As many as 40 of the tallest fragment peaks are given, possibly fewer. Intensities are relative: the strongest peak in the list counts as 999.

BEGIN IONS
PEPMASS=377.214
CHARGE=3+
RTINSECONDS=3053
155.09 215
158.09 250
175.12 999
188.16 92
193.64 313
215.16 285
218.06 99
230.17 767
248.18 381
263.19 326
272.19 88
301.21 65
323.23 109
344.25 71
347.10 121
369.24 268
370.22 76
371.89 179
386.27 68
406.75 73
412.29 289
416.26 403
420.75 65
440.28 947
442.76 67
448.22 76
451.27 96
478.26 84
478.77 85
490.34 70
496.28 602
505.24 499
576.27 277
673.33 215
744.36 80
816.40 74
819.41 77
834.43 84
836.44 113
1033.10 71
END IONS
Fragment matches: y1 = 175.12; y4 = 448.22; y5 = 505.24; y6 = 576.27; y7 = 673.33; y8 = 744.36; b1^2 = 193.64; b6^2 = 370.22; b7^2 = 420.75; b8^2 = 478.26; y1-NH3 = 158.09; b2-NH3 = 440.28; tag ion = 230.17; b8^2+i = 478.77
Best candidate: (+229.16)-RAPAGGTDR (confident)
Chemical formula: C43[13C]4H81N16[15N]O15
Theoretical neutral mass: 1128.6203 Da
Cleavages seen: 8 of 8
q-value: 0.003
Protein: Isoform 2 of Protein RUFY3 (RUFY3, Q7L099-2)
Organism: Homo sapiens

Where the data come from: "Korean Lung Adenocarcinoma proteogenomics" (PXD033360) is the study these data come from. The sample under study is from Homo sapiens. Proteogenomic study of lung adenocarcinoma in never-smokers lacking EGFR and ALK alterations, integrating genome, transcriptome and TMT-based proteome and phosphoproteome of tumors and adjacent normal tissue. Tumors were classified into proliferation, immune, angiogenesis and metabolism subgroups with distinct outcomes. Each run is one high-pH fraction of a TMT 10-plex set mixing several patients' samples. Digestion of the proteins employed trypsin. The mass spectrometer used was Q Exactive, with HCD as the fragmentation method.